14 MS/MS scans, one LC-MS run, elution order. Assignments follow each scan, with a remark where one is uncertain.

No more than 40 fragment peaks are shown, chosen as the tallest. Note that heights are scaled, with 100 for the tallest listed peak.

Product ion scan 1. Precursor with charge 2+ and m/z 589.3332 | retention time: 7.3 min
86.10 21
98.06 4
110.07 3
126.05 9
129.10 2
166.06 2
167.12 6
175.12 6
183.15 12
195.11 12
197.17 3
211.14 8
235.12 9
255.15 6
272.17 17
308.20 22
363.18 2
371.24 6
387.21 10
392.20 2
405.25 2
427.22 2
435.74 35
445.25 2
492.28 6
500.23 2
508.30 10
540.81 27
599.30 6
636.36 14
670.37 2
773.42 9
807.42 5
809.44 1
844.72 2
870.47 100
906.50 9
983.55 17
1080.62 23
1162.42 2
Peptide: PPLPHQHVPR [very strong, 99%]
Calculated monoisotopic mass: 1176.6516 Da; Explained intensity: 92%; Cleavages seen: 9 of 9; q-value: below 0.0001; Measured neutral mass: 1176.652 Da
What each peak is:
86.10  immonium L/I
110.07  immonium H
167.12  a2
175.12  y1
183.15  int(PL-28)
195.11  b2
211.14  int(PL)
235.12  int(PH)
255.15  y2-17
272.17  y2
308.20  b3
363.18  int(PHQ)
371.24  y3
387.21  y6^2
405.25  b4
435.74  y7^2
445.25  int(PLPH)
492.28  y8^2
508.30  y4
540.81  y9^2
599.30  int(PHQHV)
636.36  y5
670.37  b6
773.42  y6
870.47  y7
906.50  b8
983.55  y8
1080.62  y9

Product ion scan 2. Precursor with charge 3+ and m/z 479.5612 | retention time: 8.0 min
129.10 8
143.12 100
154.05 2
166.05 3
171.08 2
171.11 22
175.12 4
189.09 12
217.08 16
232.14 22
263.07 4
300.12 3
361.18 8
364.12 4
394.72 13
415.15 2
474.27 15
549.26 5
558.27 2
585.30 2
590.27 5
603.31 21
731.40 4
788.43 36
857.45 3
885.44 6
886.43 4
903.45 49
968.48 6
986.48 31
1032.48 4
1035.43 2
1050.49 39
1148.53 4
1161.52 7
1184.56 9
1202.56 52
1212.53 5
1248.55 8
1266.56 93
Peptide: TSVEEC[Carbamidomethyl]KEIGER [strong, 90%]
Calculated monoisotopic mass: 1435.6613 Da; Explained intensity: 11%; Cleavages seen: 6 of 11; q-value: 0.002; Measured neutral mass: 1435.662 Da
What each peak is:
171.08  b2-18
175.12  y1
189.09  b2
361.18  y3
474.27  y4
585.30  y5-18
603.31  y5
731.40  y6

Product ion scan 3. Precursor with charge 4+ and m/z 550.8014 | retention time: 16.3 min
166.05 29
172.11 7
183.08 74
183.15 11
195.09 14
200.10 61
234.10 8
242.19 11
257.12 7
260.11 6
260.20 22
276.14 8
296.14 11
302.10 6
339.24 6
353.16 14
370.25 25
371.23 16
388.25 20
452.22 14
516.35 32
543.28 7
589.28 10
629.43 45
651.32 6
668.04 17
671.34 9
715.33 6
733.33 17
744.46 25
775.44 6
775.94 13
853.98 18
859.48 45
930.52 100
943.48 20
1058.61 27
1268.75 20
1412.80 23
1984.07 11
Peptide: AQGTHGVHGSPLKADDIKQLK [very strong, 99%]
Calculated monoisotopic mass: 2199.1760 Da; Explained intensity: 78%; Cleavages seen: 13 of 20; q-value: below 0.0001; Measured neutral mass: 2199.176 Da
What each peak is:
172.11  a2
183.08  b2-17
195.09  int(HG)
200.10  b2
242.19  y2-18
257.12  b3
260.20  y2
296.14  int(GTH)
302.10  int(ADD)
339.24  int(PLK)
353.16  int(GTHG)
370.25  y3-18
371.23  y3-17
388.25  y3
516.35  y4
629.43  y5
651.32  b7
671.34  b14^2
744.46  y6
775.44  y14^2
859.48  y7
930.52  y8
1058.61  y9
1268.75  y11
1412.80  y13
1984.07  y19-17

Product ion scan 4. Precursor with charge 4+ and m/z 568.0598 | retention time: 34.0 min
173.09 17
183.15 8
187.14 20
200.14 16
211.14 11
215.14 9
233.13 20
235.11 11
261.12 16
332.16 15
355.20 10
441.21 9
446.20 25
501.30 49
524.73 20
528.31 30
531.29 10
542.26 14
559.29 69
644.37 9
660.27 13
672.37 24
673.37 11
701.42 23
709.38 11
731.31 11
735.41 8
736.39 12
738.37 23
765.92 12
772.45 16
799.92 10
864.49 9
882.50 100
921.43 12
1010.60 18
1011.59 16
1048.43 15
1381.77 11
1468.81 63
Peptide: IPYANLESGNTVKPEKPNGIK [strong, 90%]
Calculated monoisotopic mass: 2268.2114 Da; Explained intensity: 57%; Cleavages seen: 8 of 20; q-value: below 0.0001; Measured neutral mass: 2268.210 Da
What each peak is:
183.15  a2
211.14  b2
233.13  int(PY-28)
235.11  int(YA)
261.12  int(PY)
332.16  int(PYA)
355.20  int(KPE)
446.20  int(PYAN)
528.31  y5
542.26  b5-17
559.29  b5
644.37  a6
672.37  b6
864.49  y8-18
882.50  y8
1010.60  y9
1381.77  y13
1468.81  y14

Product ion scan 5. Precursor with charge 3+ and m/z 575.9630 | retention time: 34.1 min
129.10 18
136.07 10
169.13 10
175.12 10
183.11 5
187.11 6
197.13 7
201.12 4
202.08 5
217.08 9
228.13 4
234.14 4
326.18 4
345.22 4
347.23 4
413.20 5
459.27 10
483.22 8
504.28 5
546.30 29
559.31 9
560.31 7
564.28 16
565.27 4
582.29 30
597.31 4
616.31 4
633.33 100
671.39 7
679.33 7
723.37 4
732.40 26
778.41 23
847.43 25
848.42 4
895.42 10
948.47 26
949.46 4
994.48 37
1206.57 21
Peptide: VPPSNSPVTDVSSNAVR [very strong, 99%]
Calculated monoisotopic mass: 1724.8693 Da; Explained intensity: 76%; Cleavages seen: 11 of 16; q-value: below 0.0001; Measured neutral mass: 1724.867 Da
What each peak is:
169.13  a2
175.12  y1
183.11  int(VT-18)
187.11  int(VS)
197.13  b2
201.12  int(VT)
202.08  int(SN)
217.08  int(TD)
345.22  y3
413.20  int(PVTD)
459.27  y4
483.22  int(PPSNS)
546.30  y5
564.28  b6-18
582.29  b6
633.33  y6
679.33  b7
732.40  y7
778.41  b8
847.43  y8
948.47  y9
994.48  b10

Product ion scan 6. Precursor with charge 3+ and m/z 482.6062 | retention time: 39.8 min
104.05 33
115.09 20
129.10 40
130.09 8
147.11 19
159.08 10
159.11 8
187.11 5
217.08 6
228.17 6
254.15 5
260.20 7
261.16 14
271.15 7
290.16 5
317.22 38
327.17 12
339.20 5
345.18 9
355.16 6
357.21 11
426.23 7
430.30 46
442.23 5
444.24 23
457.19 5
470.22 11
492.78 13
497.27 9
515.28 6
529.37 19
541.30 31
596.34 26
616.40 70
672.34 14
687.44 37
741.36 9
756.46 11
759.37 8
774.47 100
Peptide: VKTDPMSASVIGIK [very strong, 99%]
Calculated monoisotopic mass: 1444.7960 Da; Explained intensity: 85%; Cleavages seen: 11 of 13; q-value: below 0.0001; Measured neutral mass: 1444.797 Da
What each peak is:
104.05  immonium M
129.10  y1-18
130.09  y1-17
147.11  y1
159.08  int(SA)
159.11  y3^2
187.11  int(SV)
217.08  int(TD)
228.17  b2
260.20  y2
271.15  b5^2
317.22  y3
327.17  int(KTD-18)
345.18  int(KTD)
357.21  int(SVIG)
426.23  b4-18
430.30  y4
442.23  int(KTDP)
444.24  b4
492.78  y10-18^2
529.37  y5
541.30  b5
616.40  y6
672.34  b6
687.44  y7
741.36  b7-18
756.46  y8-18
759.37  b7
774.47  y8

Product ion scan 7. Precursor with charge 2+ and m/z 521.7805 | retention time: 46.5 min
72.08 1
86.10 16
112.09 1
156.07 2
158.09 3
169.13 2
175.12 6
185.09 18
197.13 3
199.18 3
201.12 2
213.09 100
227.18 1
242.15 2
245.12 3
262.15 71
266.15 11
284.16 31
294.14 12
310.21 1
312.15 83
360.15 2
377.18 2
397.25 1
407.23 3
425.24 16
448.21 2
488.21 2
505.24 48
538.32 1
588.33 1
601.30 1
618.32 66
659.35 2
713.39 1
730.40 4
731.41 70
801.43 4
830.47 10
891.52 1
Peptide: DPVIETVGGR [moderate, 75%]
Measured neutral mass: 1041.546 Da
What each peak is:
72.08  immonium V
86.10  immonium L/I
112.09  immonium R-17
158.09  y1-17
169.13  int(PV-28)
175.12  y1
185.09  a2
197.13  int(PV)
201.12  int(TV)
213.09  b2
284.16  a3
294.14  b3-18
310.21  int(PVI)
312.15  b3
397.25  a4
407.23  b4-18
425.24  b4
601.30  y6-17
618.32  y6
731.41  y7
830.47  y8

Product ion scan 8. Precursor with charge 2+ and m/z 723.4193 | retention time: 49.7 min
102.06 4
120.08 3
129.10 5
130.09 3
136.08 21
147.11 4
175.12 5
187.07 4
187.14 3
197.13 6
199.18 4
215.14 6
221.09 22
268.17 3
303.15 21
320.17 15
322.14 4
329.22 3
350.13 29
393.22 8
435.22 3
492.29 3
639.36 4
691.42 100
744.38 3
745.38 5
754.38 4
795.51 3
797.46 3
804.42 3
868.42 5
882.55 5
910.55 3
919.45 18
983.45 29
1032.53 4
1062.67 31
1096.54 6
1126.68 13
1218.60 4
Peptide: YRPVAPIIM[Oxidation]ITR [strong, 90%]
Calculated monoisotopic mass: 1444.8224 Da; Explained intensity: 49%; Cleavages seen: 4 of 11; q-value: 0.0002; Measured neutral mass: 1444.824 Da
What each peak is:
136.08  immonium Y
175.12  y1
303.15  b2-17
320.17  b2
691.42  prec-64^2
795.51  y7-64
797.46  b7
882.55  a8
910.55  b8
1062.67  y10-64
Apparently also in the isolation window: YGEINNDFVM[Oxidation]VK (2+, m/z 722.84): y1 147.11, b2 221.09, b3 350.13, y3 393.22, y6 754.38, y7 868.42

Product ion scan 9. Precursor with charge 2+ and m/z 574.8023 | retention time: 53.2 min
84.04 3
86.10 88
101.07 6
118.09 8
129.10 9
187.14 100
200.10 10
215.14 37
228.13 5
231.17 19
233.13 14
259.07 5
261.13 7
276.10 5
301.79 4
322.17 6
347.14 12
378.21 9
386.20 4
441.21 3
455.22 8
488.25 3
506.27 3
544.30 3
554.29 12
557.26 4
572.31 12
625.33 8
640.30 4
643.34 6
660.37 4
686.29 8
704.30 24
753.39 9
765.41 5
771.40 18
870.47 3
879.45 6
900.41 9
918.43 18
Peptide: TLGGSGVAQM[Oxidation]IV [very strong, 99%]
Calculated monoisotopic mass: 1147.5907 Da; Explained intensity: 83%; Cleavages seen: 6 of 11; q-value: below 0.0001; Measured neutral mass: 1147.590 Da
What each peak is:
84.04  immonium Q-17
86.10  immonium L/I
101.07  immonium Q
118.09  y1
187.14  a2
200.10  int(AQ)
215.14  b2
228.13  int(LGG)
231.17  y2
233.13  int(M[Oxidation]I-28)
261.13  int(M[Oxidation]I)
276.10  int(QM[Oxidation])
347.14  int(AQM[Oxidation])
378.21  y3
455.22  b6-18
488.25  y4-18
506.27  y4
554.29  b7-18
572.31  b7
625.33  b8-18
643.34  b8
753.39  b9-18
771.40  b9
870.47  y10-64
900.41  b10-18
918.43  b10

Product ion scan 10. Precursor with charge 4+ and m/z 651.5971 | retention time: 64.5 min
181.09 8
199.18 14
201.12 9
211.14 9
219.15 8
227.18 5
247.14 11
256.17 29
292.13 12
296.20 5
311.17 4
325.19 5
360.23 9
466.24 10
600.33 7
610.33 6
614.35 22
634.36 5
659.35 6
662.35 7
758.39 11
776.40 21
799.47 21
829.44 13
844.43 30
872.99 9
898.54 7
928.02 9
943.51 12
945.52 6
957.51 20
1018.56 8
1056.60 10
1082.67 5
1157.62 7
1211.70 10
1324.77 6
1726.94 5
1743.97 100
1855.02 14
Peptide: AKEHPVNPPELYASILGQHFLDK [strong, 90%]
Calculated monoisotopic mass: 2602.3544 Da; Explained intensity: 23%; Cleavages seen: 7 of 22; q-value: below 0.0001; Measured neutral mass: 2602.359 Da
What each peak is:
311.17  b3-18
466.24  b4
634.36  a6
659.35  y5
662.35  b6
758.39  b7-18
776.40  b7
844.43  y7
957.51  y8
1157.62  y10
Apparently also in the isolation window: AALISLYQPANHLEALVGKPSSPVK (4+, m/z 651.62): b3 256.17, y6 614.35, y8 799.47, y9 898.54, y12 1211.70, y17 1743.97

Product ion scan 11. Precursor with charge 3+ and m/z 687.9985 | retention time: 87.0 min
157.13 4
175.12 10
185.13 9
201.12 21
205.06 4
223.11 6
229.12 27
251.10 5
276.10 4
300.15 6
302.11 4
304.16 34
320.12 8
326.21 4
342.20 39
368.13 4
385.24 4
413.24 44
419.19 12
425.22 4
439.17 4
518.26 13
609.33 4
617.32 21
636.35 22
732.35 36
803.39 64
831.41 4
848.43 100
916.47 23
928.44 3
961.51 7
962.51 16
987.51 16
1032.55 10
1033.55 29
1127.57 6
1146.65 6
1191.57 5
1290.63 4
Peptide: YSSVLSAYGM[Oxidation]ALADVVDER [very strong, 99%]
Calculated monoisotopic mass: 2060.9725 Da; Explained intensity: 44%; Cleavages seen: 12 of 18; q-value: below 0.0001; Measured neutral mass: 2060.974 Da
What each peak is:
175.12  y1
223.11  a2
251.10  b2
276.10  int(GM[Oxidation]A)
300.15  int(LAD)
304.16  y2
320.12  b3-18
368.13  int(YGM[Oxidation])
419.19  y3
439.17  int(AYGM[Oxidation])
518.26  y4
617.32  y5
732.35  y6
803.39  y7
916.47  y8
928.44  b9
987.51  y9
1127.57  y11-64
1191.57  y11
1290.63  y12-64
Apparently also in the isolation window: DIIAIPDLNSFR (2+, m/z 687.38): b2 229.12, b3 342.20, b4 413.24, y5 636.35, y7 848.43, y8 961.51, y9 1032.55

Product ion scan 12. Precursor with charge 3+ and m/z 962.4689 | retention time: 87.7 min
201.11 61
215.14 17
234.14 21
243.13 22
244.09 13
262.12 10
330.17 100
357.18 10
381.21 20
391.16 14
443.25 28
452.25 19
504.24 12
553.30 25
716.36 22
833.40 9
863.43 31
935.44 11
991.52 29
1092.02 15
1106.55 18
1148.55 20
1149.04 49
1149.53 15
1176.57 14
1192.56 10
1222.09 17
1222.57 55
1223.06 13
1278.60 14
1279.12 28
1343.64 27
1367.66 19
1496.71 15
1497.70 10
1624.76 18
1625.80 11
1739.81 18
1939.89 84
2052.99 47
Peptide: SLELFNEIAEDKENFDKFYTAFSK [very strong, 99%]
Calculated monoisotopic mass: 2884.3807 Da; Explained intensity: 64%; Cleavages seen: 16 of 23; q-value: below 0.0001; Measured neutral mass: 2884.385 Da
What each peak is:
215.14  int(LE-28)
234.14  y2
243.13  int(LE)
244.09  int(NE)
262.12  int(FN)
330.17  b3
357.18  int(NEI)
381.21  y3
391.16  int(FNE)
443.25  b4
452.25  y4
504.24  int(ELFN)
553.30  y5
716.36  y6
833.40  b7
863.43  y7
991.52  y8
1106.55  y9
1148.55  y19^2
1278.60  y21^2
1367.66  y11
1496.71  y12
1739.81  y14
1939.89  y16
2052.99  y17

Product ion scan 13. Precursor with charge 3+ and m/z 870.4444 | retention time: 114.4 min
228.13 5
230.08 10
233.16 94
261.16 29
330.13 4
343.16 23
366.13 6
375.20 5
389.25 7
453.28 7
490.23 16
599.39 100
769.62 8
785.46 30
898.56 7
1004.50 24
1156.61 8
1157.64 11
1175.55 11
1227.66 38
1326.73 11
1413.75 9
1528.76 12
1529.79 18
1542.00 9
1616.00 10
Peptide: FLNDISDYIDSVAEELWPINKK [strong, 90%]
Calculated monoisotopic mass: 2608.3061 Da; Explained intensity: 77%; Cleavages seen: 10 of 21; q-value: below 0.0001; Measured neutral mass: 2608.311 Da
What each peak is:
230.08  int(ND)
233.16  a2
261.16  b2
330.13  int(AEE)
343.16  int(LND)
366.13  int(SDY)
375.20  b3
389.25  y3
453.28  int(PINK)
490.23  b4
599.39  y5
785.46  y6
898.56  y7
1227.66  y10
1326.73  y11
1413.75  y12

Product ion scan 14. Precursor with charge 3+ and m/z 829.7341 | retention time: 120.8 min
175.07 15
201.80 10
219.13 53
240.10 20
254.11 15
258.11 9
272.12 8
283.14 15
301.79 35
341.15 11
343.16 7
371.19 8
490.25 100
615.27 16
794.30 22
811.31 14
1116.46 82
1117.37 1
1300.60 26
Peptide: FYEDQGAFTGIALLEQVDPSSSL [weak, 60%]
Measured neutral mass: 2486.180 Da
What each peak is:
219.13  y2
240.10  int(EQ-18)
254.11  int(PSS-18)
258.11  int(EQ)
272.12  int(PSS)
283.14  a2
371.19  int(LEQ)
490.25  y5
794.30  b7-17
811.31  b7
1116.46  b10
1300.60  b12

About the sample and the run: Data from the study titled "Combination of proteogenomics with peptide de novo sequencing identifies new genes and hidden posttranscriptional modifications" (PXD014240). Sample origin: Sordaria macrospora. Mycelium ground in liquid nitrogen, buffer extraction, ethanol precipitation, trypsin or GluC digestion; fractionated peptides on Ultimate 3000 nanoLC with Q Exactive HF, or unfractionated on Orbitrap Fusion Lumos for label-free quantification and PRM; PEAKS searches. The peptides come from proteins digested with trypsin.